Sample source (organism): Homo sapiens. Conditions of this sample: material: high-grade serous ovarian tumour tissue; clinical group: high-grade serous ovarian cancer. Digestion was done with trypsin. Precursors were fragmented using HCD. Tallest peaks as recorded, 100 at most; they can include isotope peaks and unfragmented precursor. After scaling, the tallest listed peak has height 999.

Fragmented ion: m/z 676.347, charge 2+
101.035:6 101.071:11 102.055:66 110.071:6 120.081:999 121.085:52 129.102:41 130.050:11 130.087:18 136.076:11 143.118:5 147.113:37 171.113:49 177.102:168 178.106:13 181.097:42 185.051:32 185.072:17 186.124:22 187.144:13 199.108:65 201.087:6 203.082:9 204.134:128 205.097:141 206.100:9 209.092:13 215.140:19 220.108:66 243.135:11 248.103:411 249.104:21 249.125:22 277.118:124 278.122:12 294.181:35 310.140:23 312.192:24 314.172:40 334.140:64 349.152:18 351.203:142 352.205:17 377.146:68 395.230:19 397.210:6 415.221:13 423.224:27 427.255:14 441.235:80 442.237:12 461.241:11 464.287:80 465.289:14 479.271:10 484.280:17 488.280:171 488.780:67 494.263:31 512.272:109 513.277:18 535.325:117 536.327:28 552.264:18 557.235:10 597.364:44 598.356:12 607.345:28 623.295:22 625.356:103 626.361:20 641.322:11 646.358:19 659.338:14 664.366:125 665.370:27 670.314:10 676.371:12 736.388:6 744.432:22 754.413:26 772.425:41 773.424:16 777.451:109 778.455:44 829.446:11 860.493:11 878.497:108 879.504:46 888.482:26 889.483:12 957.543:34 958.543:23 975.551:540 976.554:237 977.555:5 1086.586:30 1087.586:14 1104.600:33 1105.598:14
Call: (+43.01)-GFEPTLEALFGK (almost certain)
PTMs: carbamylation on the N-terminus; Elemental formula: C63H94N14O19; Calculated monoisotopic mass: 1350.6820 Da; Cleavages seen: 11 of 11; From protein: Apolipoprotein B-100 (APOB, P04114); Location: 696-707
Explained peaks:
- y1, 147.113
- y2, 204.134
- y3, 351.203
- y4, 464.287
- y5, 535.325
- y6, 664.366
- y7, 777.451
- y8, 878.497
- y9, 975.551
- y9++, 488.280
- y10, 1104.600
- b1, 101.035
- b2, 248.103
- b3, 377.146
- y1-H2O, 129.102
- y1-NH3, 130.087
- y2-H2O, 186.124
- y6-H2O, 646.358
- y8-H2O, 860.493
- y9-H2O, 957.543
- y9-H2O++, 479.271
- y10-H2O, 1086.586
- b5-H2O, 557.235
- b6-H2O, 670.314
- a2, 220.108
- a3, 349.152
- PT-CO internal, 171.113
- FG-CO internal, 177.102
- PT-H2O internal, 181.097
- TL-CO internal, 187.144
- PT internal, 199.108
- EA internal, 201.087
- FG internal, 205.097
- TL internal, 215.140
- LE internal, 243.135
- FE-CO internal, 249.125
- FE internal, 277.118
- PTL-H2O internal, 294.181
- PTL internal, 312.192
- LEA internal, 314.172
- TLEA internal, 415.221
- LEAL internal, 427.255
- EPTL internal, 441.235
- EALF internal, 461.241
- PTLEA internal, 512.272
- PTLEAL internal, 625.356
- imm. E, 102.055
- imm. F, 120.081
- imm. F 13C, 121.085
- FG-CO internal 13C, 178.106
- FG internal 13C, 206.100
- b2 13C, 249.104
- FE internal 13C, 278.122
- y3 13C, 352.205
- EPTL internal 13C, 442.237
- y4 13C, 465.289
- y9++ 13C, 488.780
- PTLEA internal 13C, 513.277
- y5 13C, 536.327
- PTLEAL internal 13C, 626.361
- y6 13C, 665.370
- y7 13C, 778.455
- y8 13C, 879.504
- y9-H2O 13C, 958.543
- y9 13C, 976.554
- y9 13C2, 977.555
- y10-H2O 13C, 1087.586
- y10 13C, 1105.598